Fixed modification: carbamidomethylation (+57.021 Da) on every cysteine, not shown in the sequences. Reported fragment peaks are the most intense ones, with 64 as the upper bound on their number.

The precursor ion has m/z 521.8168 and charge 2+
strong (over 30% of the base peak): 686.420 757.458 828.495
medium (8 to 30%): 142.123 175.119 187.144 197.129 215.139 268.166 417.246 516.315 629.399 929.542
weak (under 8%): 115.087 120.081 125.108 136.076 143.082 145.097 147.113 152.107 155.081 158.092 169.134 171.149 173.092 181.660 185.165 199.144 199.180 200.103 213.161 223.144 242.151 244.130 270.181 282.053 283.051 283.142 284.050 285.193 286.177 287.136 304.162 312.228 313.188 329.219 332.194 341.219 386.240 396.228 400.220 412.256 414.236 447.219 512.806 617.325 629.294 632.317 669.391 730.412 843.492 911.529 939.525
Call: LTAAGLVLER (99%)
Modifications: none | Formula: C46H83N13O14 | Theoretical neutral mass: 1041.6182 Da | Mass error: +0.8 ppm | Explained intensity: 84% | Bonds covered: 9 of 9 | Precursor neutral mass: 1041.619 Da | Residues the ladder does not order: none
Annotated peaks:
- 115.087: internal AA-CO
- 143.082: internal AA
- 145.097: internal TA-CO
- 155.081: internal TA-H2O
- 158.092: y_1-NH3
- 173.092: internal TA
- 175.119: y_1
- 185.165: internal LV-CO
- 187.144: a_2
- 197.129: b_2-H2O
- 200.103: internal AAG
- 213.161: internal LV
- 215.139: b_2
- 242.151: internal AGL
- 244.130: internal TAA
- 268.166: b_3-H2O
- 270.181: internal GLV
- 286.177: b_3
- 287.136: y_2-NH3
- 304.162: y_2
- 313.188: internal AAGL
- 341.219: internal AGLV
- 386.240: a_5
- 396.228: b_5-H2O
- 400.220: y_3-NH3
- 414.236: b_5
- 417.246: y_3
- 516.315: y_4
- 629.399: y_5
- 669.391: y_6-NH3
- 686.420: y_6
- 757.458: y_7
- 828.495: y_8
- 911.529: y_9-H2O
- 929.542: y_9

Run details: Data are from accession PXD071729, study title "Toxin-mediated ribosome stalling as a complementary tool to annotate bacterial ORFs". Sample from Mycobacterium tuberculosis H37Rv. Proteins were cut into peptides with trypsin. Measurements were performed with Orbitrap Eclipse as the instrument.